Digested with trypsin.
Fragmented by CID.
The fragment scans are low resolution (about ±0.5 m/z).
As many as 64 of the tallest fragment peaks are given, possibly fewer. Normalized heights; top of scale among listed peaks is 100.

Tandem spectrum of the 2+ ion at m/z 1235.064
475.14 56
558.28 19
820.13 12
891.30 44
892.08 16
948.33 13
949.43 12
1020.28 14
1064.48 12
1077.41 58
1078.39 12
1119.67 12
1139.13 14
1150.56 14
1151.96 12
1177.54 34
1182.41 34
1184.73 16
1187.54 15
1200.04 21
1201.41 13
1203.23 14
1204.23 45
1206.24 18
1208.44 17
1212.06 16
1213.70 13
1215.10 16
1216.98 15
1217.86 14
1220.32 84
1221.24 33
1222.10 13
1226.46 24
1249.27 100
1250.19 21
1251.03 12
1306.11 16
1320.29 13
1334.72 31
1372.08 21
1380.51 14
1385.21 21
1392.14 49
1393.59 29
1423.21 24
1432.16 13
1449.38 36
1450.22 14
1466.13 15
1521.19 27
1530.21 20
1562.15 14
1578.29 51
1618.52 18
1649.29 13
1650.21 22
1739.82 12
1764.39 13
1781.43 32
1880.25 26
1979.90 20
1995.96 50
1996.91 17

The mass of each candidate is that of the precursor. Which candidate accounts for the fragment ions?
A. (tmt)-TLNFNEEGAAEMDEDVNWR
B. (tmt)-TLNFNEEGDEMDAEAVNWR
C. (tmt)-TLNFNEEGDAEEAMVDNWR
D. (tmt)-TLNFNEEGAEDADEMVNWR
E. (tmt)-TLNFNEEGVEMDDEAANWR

C

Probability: 99%
Peak assignments: 1249.27 -> b9, 1220.32 -> y10, 1077.41 -> b7, 475.14 -> y3, 1578.29 -> b12, 1392.14 -> y12, 891.30 -> y7, 1449.38 -> b11, 1221.24 -> y10 M+1, 1521.19 -> y13, 1650.21 -> y14, 1250.19 -> b9 M+1, 558.28 -> b3, 1450.22 -> b11 M+1, 1020.28 -> y8, 1203.23 -> y10-17, 948.33 -> b6, 1649.29 -> b13, 1320.29 -> b10, 1764.39 -> y15, 1078.39 -> b7 M+1, 820.13 -> y6